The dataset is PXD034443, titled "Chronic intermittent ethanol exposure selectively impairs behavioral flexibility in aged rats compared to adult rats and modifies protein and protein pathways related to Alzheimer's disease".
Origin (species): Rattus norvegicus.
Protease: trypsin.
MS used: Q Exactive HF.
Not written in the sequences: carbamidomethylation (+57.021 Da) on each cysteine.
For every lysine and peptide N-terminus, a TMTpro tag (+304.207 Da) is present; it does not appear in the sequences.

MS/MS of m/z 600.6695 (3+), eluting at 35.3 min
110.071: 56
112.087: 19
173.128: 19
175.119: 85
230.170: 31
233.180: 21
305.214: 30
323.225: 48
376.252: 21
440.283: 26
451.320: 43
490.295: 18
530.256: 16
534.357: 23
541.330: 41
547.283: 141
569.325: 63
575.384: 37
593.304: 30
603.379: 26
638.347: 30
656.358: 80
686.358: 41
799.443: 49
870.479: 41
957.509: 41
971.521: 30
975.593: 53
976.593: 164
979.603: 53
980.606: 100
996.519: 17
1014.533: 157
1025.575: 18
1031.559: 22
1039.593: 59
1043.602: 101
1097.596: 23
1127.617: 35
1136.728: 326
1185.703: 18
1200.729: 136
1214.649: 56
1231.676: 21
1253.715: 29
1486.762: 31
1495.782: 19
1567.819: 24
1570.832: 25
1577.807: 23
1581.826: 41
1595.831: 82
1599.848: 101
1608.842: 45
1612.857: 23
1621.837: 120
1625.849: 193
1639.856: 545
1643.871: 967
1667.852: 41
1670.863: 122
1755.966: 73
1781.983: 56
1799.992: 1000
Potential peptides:
1) TYSLGSALRPSTSR	90%
Mods: only the fixed ones | Calculated mass: 1798.9862 Da | Precursor error: +0.3 ppm | Explained intensity: 34% | Backbone bonds with an ion: 5 of 13 | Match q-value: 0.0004 | Protein: Vimentin (Vim, P31000) | Protein's organism: Rattus norvegicus | Stretches of unproven order: T1-Y2, G5-R9, P10-S13
Assigned peaks:
110.071: 56 (n/a)
112.087: 19 (immonium R-NH3)
173.128: 19 (n/a)
175.119: 85 (y1)
230.170: 31 (n/a)
233.180: 21 (n/a)
305.214: 30 (tag ion)
323.225: 48 (n/a)
376.252: 21 (n/a)
440.283: 26 (n/a)
451.320: 43 (n/a)
490.295: 18 (n/a)
530.256: 16 (y5-NH3)
534.357: 23 (n/a)
541.330: 41 (a2)
547.283: 141 (y5)
569.325: 63 (b2)
575.384: 37 (n/a)
593.304: 30 (n/a)
603.379: 26 (n/a)
638.347: 30 (b3-H2O)
656.358: 80 (b3)
686.358: 41 (y6-NH3)
799.443: 49 (y7-NH3)
870.479: 41 (y8-NH3)
957.509: 41 (y9-NH3)
971.521: 30 (n/a)
975.593: 53 (n/a)
976.593: 164 (n/a)
979.603: 53 (n/a)
980.606: 100 (n/a)
996.519: 17 (n/a)
1014.533: 157 (y10-NH3)
1025.575: 18 (n/a)
1031.559: 22 (y10)
1039.593: 59 (n/a)
1043.602: 101 (n/a)
1097.596: 23 (n/a)
1127.617: 35 (y11-NH3)
1136.728: 326 (n/a)
1185.703: 18 (n/a)
1200.729: 136 (n/a)
1214.649: 56 (y12-NH3)
1231.676: 21 (y12)
1253.715: 29 (b9)
1486.762: 31 (n/a)
1495.782: 19 (n/a)
1567.819: 24 (n/a)
1570.832: 25 (n/a)
1577.807: 23 (n/a)
1581.826: 41 (n/a)
1595.831: 82 (n/a)
1599.848: 101 (n/a)
1608.842: 45 (b13-NH3)
1612.857: 23 (n/a)
1621.837: 120 (n/a)
1625.849: 193 (n/a)
1639.856: 545 (n/a)
1643.871: 967 (n/a)
1667.852: 41 (n/a)
1670.863: 122 (n/a)
1755.966: 73 (n/a)
1781.983: 56 (n/a)
1799.992: 1000 (precursor)